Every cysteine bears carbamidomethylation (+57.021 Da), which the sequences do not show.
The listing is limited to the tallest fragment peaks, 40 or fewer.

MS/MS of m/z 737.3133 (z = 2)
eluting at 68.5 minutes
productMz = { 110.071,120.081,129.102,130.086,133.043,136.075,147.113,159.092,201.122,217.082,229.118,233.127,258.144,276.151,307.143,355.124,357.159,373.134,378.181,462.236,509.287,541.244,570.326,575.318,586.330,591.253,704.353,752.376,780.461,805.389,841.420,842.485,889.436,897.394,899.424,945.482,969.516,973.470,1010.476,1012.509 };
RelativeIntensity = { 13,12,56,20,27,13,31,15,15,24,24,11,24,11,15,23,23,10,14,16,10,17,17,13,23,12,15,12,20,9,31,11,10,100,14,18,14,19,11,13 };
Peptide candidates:
* TDCSLPMQYACK [high]
Mods: only the fixed ones; Elemental formula: C60H96N16O21S3; Calculated monoisotopic mass: 1472.6098 Da; Cleavages seen: 7 of 11; Protein match: TROVE2 (MEDL_36959, A0A8S3ST50); Taxon: Mytilus edulis; Precursor neutral mass: 1472.612 Da; Order not fixed by the main ion series: T1-D2, C3-S4, P6-Q8
Peak annotations:
129.102	y1-H2O
130.086	y1-NH3
133.043	C(cam) immonium
136.075	Y immonium
147.113	y1
217.082	b2
307.143	y2
357.159	internal PMQ
378.181	y3
541.244	y4
897.394	y7
1010.476	y8
Likely also present: LDEFKHELWEK (2+), giving b2 229.118, y3 462.236, y4 575.318, y6 841.420, b7 899.424, y7 969.516, b8 1012.509

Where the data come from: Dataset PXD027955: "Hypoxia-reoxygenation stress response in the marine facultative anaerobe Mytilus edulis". The sample under study is from Mytilus edulis. Proteolysis: trypsin. Instrument for these spectra: Q Exactive.